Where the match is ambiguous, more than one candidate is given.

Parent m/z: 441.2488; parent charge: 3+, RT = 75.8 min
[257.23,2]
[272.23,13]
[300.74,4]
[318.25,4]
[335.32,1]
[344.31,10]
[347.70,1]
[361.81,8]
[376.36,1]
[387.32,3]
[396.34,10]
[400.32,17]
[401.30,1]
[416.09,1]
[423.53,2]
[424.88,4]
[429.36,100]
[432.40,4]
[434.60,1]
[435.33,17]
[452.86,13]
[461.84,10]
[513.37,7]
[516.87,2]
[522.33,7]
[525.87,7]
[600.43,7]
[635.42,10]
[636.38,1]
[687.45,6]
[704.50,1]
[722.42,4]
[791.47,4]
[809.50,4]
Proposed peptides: {"[TMT6plex]-EYLSSLQPR": "very high, 99%"}
Elemental formula: C56[13C]4H97N14[15N]O18; Theoretical neutral mass: 1320.7241 Da; Bond coverage: 6 of 8; Protein's organism: Homo sapiens; Observed mass: 1320.725 Da; Order not shown by the fragments: E1-Y2, P8-R9
Fragment matches: 272.23 (y2), 300.74 (y5(2+)), 318.25 (b3(2+)), 344.31 (y6(2+)), 361.81 (b4(2+)), 396.34 (b5-H2O(2+)), 400.32 (y3), 401.30 (y3 isotope), 435.33 (p-H2O(3+)), 452.86 (b6-H2O(2+)), 461.84 (b6(2+)), 513.37 (y4), 522.33 (b2), 525.87 (b7(2+)), 600.43 (y5), 635.42 (b3), 636.38 (b3 isotope), 687.45 (y6), 722.42 (b4), 791.47 (b5-H2O), 809.50 (b5)

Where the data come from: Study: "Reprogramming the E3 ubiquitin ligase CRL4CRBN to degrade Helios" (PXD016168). The biological material was derived from Homo sapiens. Experimental condition: run type: fraction series; strain: Jurkat; material: cells; health: T-cell acute lymphoblastic leukemia cell line; time: 4 hours; tmt channels: vehicle (DMSO) x3, ALV1 1 µM, ALV2 1 µM; fraction: 19. Digestion: trypsin. The spectra come from Orbitrap Fusion Lumos, and fragmentation was by CID. Low-resolution MS/MS; allow 0.5 m/z on fragment masses.